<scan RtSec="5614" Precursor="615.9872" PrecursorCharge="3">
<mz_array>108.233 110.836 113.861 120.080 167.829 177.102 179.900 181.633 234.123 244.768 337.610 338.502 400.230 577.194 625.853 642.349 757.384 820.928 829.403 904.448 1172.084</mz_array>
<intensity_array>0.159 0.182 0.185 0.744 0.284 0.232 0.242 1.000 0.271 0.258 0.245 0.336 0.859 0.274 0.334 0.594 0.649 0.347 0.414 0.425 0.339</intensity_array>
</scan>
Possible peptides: {"NFDKVPQLFDEIPQR": "90%"}
Theoretical neutral mass: 1844.9421 Da
Share of listed intensity explained: 42%
Bond coverage: 4 of 14
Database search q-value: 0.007
Precursor neutral mass: 1844.940 Da
Fragment ions:
y(3) 400.23
y(5) 642.35
y(6) 757.38
y(7) 904.45
a(2) 234.12
imm(F) 120.08

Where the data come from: Sample source (organism): Arabidopsis thaliana. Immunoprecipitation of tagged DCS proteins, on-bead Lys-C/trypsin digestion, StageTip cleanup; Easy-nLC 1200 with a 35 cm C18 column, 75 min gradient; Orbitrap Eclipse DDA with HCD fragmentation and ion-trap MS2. Conditions of this sample: genotype: DCS1 overexpression (YFP tag); treatment: immunoprecipitation bait DCS1 (YFP tag). Protease for the digest: trypsin. Fragment ions were generated by HCD.